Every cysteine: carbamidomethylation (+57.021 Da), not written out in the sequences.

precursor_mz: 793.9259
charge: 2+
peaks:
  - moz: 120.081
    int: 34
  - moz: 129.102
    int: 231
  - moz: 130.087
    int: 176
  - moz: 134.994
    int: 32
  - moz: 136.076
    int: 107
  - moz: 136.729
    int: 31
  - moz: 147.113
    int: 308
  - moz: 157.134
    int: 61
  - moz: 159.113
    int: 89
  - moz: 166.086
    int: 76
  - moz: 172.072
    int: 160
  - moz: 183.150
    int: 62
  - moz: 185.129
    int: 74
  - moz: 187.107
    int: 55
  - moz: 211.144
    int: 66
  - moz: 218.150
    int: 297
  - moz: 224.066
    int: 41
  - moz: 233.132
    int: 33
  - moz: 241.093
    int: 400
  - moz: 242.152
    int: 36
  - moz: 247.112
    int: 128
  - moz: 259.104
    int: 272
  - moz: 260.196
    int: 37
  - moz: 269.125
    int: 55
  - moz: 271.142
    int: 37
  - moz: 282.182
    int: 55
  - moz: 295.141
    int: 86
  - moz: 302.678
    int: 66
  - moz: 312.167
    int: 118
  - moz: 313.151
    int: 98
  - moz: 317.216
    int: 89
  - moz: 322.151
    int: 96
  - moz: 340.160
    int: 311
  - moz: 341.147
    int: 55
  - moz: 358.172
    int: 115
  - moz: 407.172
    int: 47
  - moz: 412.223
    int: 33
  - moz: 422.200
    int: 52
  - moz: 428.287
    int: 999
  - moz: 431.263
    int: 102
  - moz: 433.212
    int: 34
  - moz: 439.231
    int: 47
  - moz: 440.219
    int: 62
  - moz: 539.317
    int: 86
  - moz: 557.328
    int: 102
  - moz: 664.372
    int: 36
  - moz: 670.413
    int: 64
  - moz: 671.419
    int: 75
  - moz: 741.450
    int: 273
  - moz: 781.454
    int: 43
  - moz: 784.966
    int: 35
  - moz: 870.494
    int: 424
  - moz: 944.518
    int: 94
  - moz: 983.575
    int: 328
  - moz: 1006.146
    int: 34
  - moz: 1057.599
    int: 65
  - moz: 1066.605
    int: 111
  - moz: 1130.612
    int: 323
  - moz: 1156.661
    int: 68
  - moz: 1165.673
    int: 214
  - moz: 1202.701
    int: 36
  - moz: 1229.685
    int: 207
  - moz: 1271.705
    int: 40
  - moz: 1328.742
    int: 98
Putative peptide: GNSVVM[Oxidation]IEALEPIAK
Confidence: very strong, 99%
Formula: C69H119N17O23S
Theoretical neutral mass: 1585.8385 Da
Precursor mass error: -0.8 ppm
Intensity explained: 73%
Neutral mass: 1585.837 Da
Order taken from the database: G1-N2, P12-I13
Labelled peaks: 428.287 -> y4, 870.494 -> y8, 241.093 -> b3-H2O, 983.575 -> y9, 1130.612 -> y10, 340.160 -> b4-H2O, 147.113 -> y1, 218.150 -> y2, 741.450 -> y7, 259.104 -> b3, 129.102 -> y1-H2O, 1229.685 -> y11, 130.087 -> y1-NH3, 172.072 -> b2, 247.112 -> internal VM[Oxidation], 358.172 -> b4, 557.328 -> y5, 1328.742 -> y12, 159.113 -> internal SV-CO, 539.317 -> y5-H2O, 185.129 -> internal AL, 211.144 -> internal PI, 670.413 -> y6, 183.150 -> internal PI-CO, 157.134 -> internal AL-CO, 187.107 -> internal SV, 282.182 -> internal PIA, 341.147 -> b4-NH3, 439.231 -> b5-H2O, 433.212 -> internal SVVM[Oxidation]

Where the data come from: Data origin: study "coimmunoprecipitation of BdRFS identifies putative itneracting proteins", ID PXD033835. Species of origin: Brachypodium distachyon. Conditions of this sample: material: leaf; health: healthy; extract: co-immunoprecipitation eluate, in-gel trypsin digest. Protease for the digest: trypsin. Spectra from Q Exactive HF. Peaks come from MaxQuant's processed lists, in which most multiply charged fragments are given as 1+.